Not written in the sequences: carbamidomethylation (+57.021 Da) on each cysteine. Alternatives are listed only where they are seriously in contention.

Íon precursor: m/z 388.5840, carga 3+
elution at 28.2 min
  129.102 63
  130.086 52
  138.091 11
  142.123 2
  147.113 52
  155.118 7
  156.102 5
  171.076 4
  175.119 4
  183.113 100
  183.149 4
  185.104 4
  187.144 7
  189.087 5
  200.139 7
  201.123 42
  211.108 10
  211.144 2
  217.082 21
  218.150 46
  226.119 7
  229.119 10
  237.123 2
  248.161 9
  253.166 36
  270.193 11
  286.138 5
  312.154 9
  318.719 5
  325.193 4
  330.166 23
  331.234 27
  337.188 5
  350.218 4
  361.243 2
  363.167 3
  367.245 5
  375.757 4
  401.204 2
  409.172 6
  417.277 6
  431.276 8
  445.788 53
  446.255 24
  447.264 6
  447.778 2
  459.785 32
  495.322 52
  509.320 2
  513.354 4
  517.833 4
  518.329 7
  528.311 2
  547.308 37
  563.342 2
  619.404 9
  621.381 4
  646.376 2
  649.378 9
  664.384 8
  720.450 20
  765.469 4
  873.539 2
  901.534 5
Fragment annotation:
ion	m/z
y1-H2O	129.102
y1-NH3	130.086
y1	147.113
b3-H2O²⁺	175.119
b2-NH3	253.166
b2	270.193
b5²⁺	318.719
b3-NH3	350.218
b3	367.245
b7²⁺	431.276
y8²⁺	447.778
b8²⁺	459.785
b9²⁺	509.320
y5	528.311
b5-NH3	619.404
int PIRPQG	649.378
b8-NH3	901.534
Suggested sequence: IRPIRPQGVK
How sure: 99%
PTMs: none; Chemical formula: C52H94N18O12; Intensity explained: 32%; Backbone bonds with an ion: 6 of 9
Looks chimeric with: EVTDLAK, 2+, precursor 388.21. Ions: y2 218.150, b2 229.119, b3 330.166, y3 331.234, y5 547.308, y6 646.376

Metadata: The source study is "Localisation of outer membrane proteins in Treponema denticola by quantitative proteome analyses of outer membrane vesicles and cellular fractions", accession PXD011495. Sample from Treponema denticola ATCC 35405. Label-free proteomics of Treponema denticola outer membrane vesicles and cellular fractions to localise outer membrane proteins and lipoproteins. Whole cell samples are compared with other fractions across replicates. The sample: strain: ATCC 35405. Protein digestion was performed with trypsin. The instrument used was Q Exactive.